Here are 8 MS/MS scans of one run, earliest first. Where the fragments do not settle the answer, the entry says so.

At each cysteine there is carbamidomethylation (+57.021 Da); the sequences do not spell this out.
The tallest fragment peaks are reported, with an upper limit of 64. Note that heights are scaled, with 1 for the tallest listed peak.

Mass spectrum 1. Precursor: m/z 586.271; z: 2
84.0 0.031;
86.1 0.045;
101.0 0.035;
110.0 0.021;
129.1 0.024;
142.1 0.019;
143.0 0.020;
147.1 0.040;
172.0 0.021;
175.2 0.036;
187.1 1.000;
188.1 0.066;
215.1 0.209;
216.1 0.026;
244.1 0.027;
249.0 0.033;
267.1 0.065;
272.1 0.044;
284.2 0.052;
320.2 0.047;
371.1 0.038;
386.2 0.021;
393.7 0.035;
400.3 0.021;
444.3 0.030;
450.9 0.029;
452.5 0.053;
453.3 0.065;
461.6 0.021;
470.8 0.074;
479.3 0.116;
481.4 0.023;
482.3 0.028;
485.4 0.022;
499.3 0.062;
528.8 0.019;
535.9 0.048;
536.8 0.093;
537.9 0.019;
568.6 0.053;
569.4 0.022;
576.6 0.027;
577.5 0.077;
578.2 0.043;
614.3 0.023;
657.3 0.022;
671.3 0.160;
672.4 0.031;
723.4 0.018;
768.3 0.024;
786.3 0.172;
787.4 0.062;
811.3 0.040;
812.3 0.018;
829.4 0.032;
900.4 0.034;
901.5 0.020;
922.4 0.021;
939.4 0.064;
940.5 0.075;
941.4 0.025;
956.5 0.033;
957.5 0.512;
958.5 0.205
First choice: TIGNN[Deamidated]GDQSHK
ID confidence: 99%
Not ruled out: none
Monoisotopic mass: 1170.5265 Da
Measured neutral mass: 1170.527 Da
Fragment assignments:
* 86.1 = imm L/I
* 110.0 = imm H
* 129.1 = y1-18
* 147.1 = y1
* 187.1 = a2
* 215.1 = b2
* 244.1 = a3
* 272.1 = b3
* 284.2 = y2
* 371.1 = y3
* 386.2 = b4
* 393.7 = y7^2
* 479.3 = y9^2
* 482.3 = y4-17
* 499.3 = y4
* 614.3 = y5
* 671.3 = y6
* 672.4 = y6 13C
* 768.3 = y7-18
* 786.3 = y7
* 787.4 = y7 13C
* 900.4 = y8
* 901.5 = y8 13C
* 939.4 = y9-18
* 940.5 = y9-17
* 941.4 = y9-17 13C
* 957.5 = y9
* 958.5 = y9 13C

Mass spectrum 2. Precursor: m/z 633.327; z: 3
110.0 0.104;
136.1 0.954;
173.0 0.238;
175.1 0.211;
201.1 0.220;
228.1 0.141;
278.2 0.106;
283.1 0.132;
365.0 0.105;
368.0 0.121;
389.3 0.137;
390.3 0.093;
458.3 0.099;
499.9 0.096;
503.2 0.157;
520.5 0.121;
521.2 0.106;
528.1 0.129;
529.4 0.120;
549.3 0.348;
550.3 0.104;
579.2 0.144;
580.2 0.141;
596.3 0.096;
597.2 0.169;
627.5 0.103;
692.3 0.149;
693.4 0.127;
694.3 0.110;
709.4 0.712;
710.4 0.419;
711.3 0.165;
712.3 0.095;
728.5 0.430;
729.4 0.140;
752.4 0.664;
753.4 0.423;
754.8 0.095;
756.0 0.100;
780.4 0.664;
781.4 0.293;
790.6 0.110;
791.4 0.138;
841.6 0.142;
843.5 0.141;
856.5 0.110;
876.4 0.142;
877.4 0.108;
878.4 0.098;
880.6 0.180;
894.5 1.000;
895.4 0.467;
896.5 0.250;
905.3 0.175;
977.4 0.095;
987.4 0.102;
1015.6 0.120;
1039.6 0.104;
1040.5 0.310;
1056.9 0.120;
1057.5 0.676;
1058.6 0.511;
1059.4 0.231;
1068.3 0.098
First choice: DDLIASILSEVAPTPLDE
ID confidence: 30%
Not ruled out: VTSYIINNLQPDTTYR (prob. 25%)
Measured neutral mass: 1896.959 Da
Fragment assignments for the first candidate:
* 520.5 = b10-18^2 or y10-18^2
* 528.1 = b5
* 529.4 = b10^2
* 579.2 = b11^2
* 597.2 = b6-18
* 627.5 = p-18^3
* 728.5 = b7
* 729.4 = b7 13C
* 841.6 = b8 or y8
* 1039.6 = b10-18 or y10-18
* 1057.5 = y10 or b10

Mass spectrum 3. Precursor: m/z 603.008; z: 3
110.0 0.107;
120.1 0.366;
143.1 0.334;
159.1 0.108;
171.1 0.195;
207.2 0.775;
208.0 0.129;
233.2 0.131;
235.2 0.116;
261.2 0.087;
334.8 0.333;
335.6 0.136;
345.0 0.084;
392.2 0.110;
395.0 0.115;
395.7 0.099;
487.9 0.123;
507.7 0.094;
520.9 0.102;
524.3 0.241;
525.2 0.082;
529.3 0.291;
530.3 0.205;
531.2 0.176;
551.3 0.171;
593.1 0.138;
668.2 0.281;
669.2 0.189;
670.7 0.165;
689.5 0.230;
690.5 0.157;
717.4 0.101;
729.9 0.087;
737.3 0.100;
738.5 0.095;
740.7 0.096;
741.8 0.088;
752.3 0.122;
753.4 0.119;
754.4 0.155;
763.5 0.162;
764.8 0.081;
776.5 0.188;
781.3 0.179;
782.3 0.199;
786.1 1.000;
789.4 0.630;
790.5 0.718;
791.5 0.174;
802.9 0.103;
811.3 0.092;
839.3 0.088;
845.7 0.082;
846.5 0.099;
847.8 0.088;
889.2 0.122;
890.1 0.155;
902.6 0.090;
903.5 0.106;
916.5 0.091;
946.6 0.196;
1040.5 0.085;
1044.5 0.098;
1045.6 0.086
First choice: no reliable match
Measured neutral mass: 1806.002 Da

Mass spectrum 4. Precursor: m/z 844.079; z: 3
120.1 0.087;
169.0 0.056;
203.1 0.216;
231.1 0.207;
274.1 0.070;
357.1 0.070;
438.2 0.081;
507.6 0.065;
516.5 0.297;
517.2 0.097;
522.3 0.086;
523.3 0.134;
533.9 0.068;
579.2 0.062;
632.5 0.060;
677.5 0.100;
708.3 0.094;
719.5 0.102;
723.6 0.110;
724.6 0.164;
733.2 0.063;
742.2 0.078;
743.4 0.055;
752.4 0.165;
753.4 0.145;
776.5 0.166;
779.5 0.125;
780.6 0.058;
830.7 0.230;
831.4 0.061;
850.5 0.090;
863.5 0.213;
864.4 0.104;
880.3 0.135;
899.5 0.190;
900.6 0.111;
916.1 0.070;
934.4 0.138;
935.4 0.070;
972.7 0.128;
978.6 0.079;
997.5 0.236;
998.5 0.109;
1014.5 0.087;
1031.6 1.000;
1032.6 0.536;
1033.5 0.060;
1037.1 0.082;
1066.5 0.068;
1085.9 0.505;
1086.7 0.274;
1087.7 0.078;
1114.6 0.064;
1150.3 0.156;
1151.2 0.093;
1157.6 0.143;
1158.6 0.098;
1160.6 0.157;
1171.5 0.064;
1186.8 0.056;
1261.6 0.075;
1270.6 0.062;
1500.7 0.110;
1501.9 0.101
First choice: MVEPENAVTITPLRPEDDYSPR via the M+1 peak
ID confidence: 55%
Not ruled out: none
Measured neutral mass: 2529.215 Da (M+1 peak)
Fragment assignments:
* 203.1 = a2
* 231.1 = b2
* 522.3 = y4
* 723.6 = y12^2
* 752.4 = y6
* 776.5 = b14^2
* 830.7 = y14^2
* 863.5 = y7-18
* 864.4 = y7-18 13C
* 880.3 = y15^2
* 972.7 = y17^2
* 978.6 = y8
* 1037.1 = y18^2
* 1066.5 = b10-18
* 1085.9 = y19^2 or b19^2
* 1150.3 = y20^2

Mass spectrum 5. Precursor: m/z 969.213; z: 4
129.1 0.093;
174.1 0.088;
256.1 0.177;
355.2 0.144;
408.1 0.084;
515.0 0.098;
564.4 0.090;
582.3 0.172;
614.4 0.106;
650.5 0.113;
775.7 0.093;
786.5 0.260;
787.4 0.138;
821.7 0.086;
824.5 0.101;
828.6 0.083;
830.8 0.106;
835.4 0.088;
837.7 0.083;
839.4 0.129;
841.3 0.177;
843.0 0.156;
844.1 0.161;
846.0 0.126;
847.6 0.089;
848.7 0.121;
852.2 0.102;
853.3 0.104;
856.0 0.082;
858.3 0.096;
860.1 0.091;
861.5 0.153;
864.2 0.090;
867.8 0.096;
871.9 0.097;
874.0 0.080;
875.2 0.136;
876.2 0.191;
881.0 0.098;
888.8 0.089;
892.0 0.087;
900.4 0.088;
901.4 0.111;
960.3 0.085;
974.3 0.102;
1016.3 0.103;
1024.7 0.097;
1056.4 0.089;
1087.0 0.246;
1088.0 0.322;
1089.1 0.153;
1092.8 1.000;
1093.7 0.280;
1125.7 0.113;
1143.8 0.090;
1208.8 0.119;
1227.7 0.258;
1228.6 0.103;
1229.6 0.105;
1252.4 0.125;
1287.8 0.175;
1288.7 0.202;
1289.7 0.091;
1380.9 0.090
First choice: unidentified
Measured neutral mass: 3872.823 Da

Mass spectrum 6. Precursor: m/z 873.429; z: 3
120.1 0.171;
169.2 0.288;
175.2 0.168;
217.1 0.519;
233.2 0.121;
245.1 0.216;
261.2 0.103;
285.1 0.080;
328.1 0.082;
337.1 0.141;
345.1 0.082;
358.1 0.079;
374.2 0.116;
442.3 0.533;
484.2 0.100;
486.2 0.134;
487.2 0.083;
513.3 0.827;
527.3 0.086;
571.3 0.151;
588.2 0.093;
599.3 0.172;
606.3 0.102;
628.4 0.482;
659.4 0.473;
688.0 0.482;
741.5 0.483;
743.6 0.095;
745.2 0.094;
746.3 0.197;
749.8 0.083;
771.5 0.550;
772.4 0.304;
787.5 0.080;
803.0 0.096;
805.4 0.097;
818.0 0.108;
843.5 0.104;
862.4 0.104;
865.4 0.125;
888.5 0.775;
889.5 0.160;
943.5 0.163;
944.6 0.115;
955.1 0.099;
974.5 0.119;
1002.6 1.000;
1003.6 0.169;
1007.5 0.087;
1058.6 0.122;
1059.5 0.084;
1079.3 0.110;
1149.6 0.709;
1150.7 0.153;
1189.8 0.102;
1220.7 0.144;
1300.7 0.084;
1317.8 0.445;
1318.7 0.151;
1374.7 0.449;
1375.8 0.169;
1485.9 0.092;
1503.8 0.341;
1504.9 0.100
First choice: unidentified
Measured neutral mass: 2617.265 Da

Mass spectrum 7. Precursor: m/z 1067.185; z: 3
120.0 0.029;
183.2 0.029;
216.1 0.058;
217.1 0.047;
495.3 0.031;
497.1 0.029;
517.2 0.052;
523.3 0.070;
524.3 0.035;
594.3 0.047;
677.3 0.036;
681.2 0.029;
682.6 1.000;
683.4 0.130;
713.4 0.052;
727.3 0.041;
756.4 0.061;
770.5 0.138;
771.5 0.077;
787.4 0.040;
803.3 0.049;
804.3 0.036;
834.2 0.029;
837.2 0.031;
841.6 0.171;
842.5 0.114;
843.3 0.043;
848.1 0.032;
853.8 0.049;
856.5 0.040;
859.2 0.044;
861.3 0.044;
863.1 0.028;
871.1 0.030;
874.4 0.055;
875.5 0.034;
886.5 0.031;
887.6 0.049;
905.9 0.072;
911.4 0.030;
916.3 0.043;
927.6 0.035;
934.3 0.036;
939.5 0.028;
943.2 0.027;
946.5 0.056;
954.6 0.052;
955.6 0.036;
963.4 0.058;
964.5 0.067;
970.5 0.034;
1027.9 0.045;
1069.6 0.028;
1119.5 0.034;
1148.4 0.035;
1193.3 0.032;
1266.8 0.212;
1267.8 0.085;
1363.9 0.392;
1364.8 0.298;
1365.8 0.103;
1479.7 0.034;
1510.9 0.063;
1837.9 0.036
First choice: NTAPAGYQCPSCN[Deamidated]GPIFPPTNLAGPVASALR
ID confidence: 40%
Not ruled out: N[Deamidated]TAPAGYQCPSCNGPIFPPTNLAGPVASALR (prob. 25%); NTAPAGYQ[Deamidated]CPSCNGPIFPPTNLAGPVASALR (prob. 10%)
Measured neutral mass: 3198.533 Da
Fragment assignments for the first candidate:
* 120.0 = imm F
* 216.1 = b2
* 495.3 = b6-17
* 517.2 = y5
* 682.6 = y14^2
* 713.4 = y7
* 770.5 = y8
* 771.5 = y8 13C
* 841.6 = y9
* 842.5 = y9 13C
* 861.3 = y17^2
* 946.5 = b9-17
* 954.6 = y10
* 955.6 = y10 13C
* 963.4 = b9
* 1266.8 = y13
* 1267.8 = y13 13C
* 1363.9 = y14
* 1364.8 = y14 13C
* 1479.7 = b14
* 1510.9 = y15

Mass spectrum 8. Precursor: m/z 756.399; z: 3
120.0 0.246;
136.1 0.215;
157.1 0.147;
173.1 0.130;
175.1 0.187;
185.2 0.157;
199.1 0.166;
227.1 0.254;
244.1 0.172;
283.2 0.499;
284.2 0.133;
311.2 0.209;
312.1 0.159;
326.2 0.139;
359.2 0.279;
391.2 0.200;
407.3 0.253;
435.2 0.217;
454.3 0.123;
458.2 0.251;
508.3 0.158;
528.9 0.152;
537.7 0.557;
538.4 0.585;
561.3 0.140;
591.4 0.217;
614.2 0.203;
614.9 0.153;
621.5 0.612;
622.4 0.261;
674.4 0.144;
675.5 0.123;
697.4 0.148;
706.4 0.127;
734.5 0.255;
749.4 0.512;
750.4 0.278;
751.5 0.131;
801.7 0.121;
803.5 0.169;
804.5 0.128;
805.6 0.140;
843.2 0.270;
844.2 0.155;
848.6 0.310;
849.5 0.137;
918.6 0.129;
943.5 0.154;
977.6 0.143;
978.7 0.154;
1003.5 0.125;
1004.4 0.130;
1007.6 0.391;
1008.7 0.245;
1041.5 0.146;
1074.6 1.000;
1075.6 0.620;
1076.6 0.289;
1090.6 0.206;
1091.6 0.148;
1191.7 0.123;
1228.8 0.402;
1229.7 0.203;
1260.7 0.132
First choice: LRGLYTTAKADAEAECNILR via the M+2 peak
ID confidence: 35%
Not ruled out: none
Measured neutral mass: 2266.175 Da (M+2 peak)
Fragment assignments:
* 136.1 = imm Y
* 157.1 = y1-18
* 175.1 = y1
* 538.4 = b10^2
* 805.6 = b7
* 1004.4 = y8

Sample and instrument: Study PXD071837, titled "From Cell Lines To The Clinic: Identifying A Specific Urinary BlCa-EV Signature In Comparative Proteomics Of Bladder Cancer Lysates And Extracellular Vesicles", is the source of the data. The biological material was derived from Homo sapiens. Enzymatic digestion was performed using trypsin. The instrument in this experiment was Orbitrap Eclipse; ions were fragmented by HCD. Fragment tolerance: 0.5 m/z.